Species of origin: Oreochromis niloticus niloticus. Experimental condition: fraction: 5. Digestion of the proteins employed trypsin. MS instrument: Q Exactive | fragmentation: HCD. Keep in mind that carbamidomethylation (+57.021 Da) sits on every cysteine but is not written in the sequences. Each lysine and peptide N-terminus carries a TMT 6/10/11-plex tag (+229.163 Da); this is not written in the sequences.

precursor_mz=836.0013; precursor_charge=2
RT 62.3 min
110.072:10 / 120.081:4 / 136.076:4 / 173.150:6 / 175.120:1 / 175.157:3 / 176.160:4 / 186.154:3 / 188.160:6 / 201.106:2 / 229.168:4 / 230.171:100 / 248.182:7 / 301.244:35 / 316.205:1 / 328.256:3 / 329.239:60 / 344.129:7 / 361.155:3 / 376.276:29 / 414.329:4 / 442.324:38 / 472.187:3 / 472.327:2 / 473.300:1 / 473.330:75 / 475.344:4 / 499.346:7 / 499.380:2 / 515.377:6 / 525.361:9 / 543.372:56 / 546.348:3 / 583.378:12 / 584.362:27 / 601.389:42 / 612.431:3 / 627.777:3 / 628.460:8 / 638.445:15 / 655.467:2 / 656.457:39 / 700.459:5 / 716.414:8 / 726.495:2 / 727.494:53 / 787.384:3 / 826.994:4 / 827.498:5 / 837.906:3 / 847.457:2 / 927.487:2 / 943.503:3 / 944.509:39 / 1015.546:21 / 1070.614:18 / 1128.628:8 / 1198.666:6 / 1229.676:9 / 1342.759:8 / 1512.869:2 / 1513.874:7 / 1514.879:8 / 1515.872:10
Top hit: VLTIAPMDQPK (confidence 99%)
Modifications: only the fixed ones | Molecular formula: C70[13C]8H133N15[15N]2O20S | Theoretical neutral mass: 1669.9843 Da | Backbone bonds with an ion: 10 of 10 | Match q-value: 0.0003 | Source protein: Tyrosine-protein phosphatase non-receptor type (PTPN6, A0A669EKV6) | Species: Oreochromis niloticus | Observed mass: 1669.988 Da
Peak assignments:
230.171  tag ion
301.244  a1
329.239  b1
344.129  internal PMD
376.276  y1
414.329  a2
442.324  b2
472.187  internal PMDQ
473.330  y2
515.377  a3
525.361  b3-H2O
543.372  b3
583.378  y3-H2O
584.362  y3-NH3
601.389  y3
628.460  a4
638.445  b4-H2O
656.457  b4
716.414  y4
727.494  b5
826.994  parent-H2O(2+)
827.498  parent-H2O(2+) iso1
847.457  y5
927.487  y6-NH3
944.509  y6
1015.546  y7
1070.614  b8
1128.628  y8
1198.666  b9
1229.676  y9
1342.759  y10